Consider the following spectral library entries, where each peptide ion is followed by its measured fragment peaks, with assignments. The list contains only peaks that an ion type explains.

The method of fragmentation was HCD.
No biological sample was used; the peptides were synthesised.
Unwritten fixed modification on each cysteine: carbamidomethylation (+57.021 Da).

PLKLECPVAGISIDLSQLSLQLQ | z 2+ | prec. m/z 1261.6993
260.160 | 1786 <y2>
339.239 | 1623 <b3>
388.218 | 2255 <y3>
501.304 | 1287 <y4>
581.365 | 1419 <b5>
588.335 | 1269 <y5>
701.420 | 1423 <y6>
741.396 | 3299 <b6>
916.514 | 1180 <y8>
937.522 | 3455 <b8>
968.039 | 1188 <b18++>
1003.047 | 1731 <b19-NH3++>
1008.549 | 3157 <b9>
1011.551 | 1179 <b19++>
1059.584 | 1409 <b20-NH3++>
1123.615 | 3157 <b21-NH3++>
1132.129 | 6793 <b21++>
1178.665 | 4040 <b11>
1179.651 | 2521 <b22-H2O++>
1188.662 | 10000 <b22++>
1253.182 | 2459 <prec-NH3++>
1265.700 | 1157 <b12>
1378.774 | 2842 <b13>
1514.844 | 1470 <y14>
1606.889 | 1743 <b15>
1935.056 | 1326 <b18>
P(correct): 99%

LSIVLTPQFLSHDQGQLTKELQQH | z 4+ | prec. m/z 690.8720
110.071 | 9736 <imm H>
120.081 | 5620 <imm F>
156.077 | 10000 <y1>
173.128 | 6519 <a2>
183.111 | 1534 <b2-H2O>
185.165 | 7148 <int(IV-CO)>
187.145 | 1885 <int(LT-CO)>
197.127 | 1410 <int(LT-H2O)>
198.123 | 1293 <int(PQ-CO)>
201.123 | 8130 <b2>
213.160 | 7222 <int(IV)>
215.139 | 2832 <int(LT)>
226.119 | 6602 <int(PQ)>
242.149 | 1243 <int(QL)>
266.122 | 1334 <y2-H2O>
267.108 | 2683 <y2-NH3>
284.133 | 1354 <y2>
296.197 | 7622 <b3-H2O>
300.192 | 3674 <int(SIV)>
314.207 | 2532 <b3>
373.185 | 3289 <int(PQF)>
395.165 | 1647 <y3-NH3>
413.273 | 1384 <b4>
486.269 | 1142 <int(PQFL)>
525.282 | 1896 <y4>
654.321 | 2462 <y5>
712.028 | 4392 <y18+++>
781.392 | 1637 <y13++>
782.410 | 1663 <y6>
824.906 | 3057 <y14++>
881.446 | 2208 <y15++>
883.472 | 2651 <y7>
954.984 | 3167 <y16++>
996.543 | 1215 <y8>
1010.495 | 1930 <y17-NH3++>
1059.017 | 1207 <y18-NH3++>
1067.535 | 4426 <y18++>
1181.627 | 1362 <y10>
P(correct): 99%

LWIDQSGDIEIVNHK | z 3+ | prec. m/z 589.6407
129.102 | 572 <y1-H2O>
147.113 | 701 <y1>
159.092 | 1649 <imm W>
201.123 | 1098 <int(ID-CO)>
216.098 | 609 <int(QS)>
229.118 | 1276 <int(ID)>
243.133 | 657 <int(IE)>
244.093 | 2695 <int(DQ)>
252.109 | 616 <int(NH)>
266.161 | 667 <y2-H2O>
272.175 | 10000 <a2>
284.171 | 1752 <y2>
300.170 | 8628 <b2>
357.177 | 1431 <int(IDQ)>
381.187 | 756 <y3-NH3>
398.215 | 3032 <y3>
480.257 | 588 <y4-NH3>
497.283 | 3608 <y4>
556.291 | 978 <y10++>
610.367 | 3557 <y5>
611.810 | 3054 <y11-NH3++>
620.320 | 951 <y11++>
668.829 | 566 <y12-H2O++>
669.321 | 581 <y12-NH3++>
677.833 | 3054 <y12++>
721.398 | 936 <y6-H2O>
734.376 | 2786 <y13++>
739.414 | 4817 <y6>
852.495 | 1788 <y7>
915.424 | 724 <b8>
967.520 | 1021 <y8>
1024.542 | 2539 <y9>
1111.574 | 3372 <y10>
1354.657 | 740 <y12>
P(correct): 99%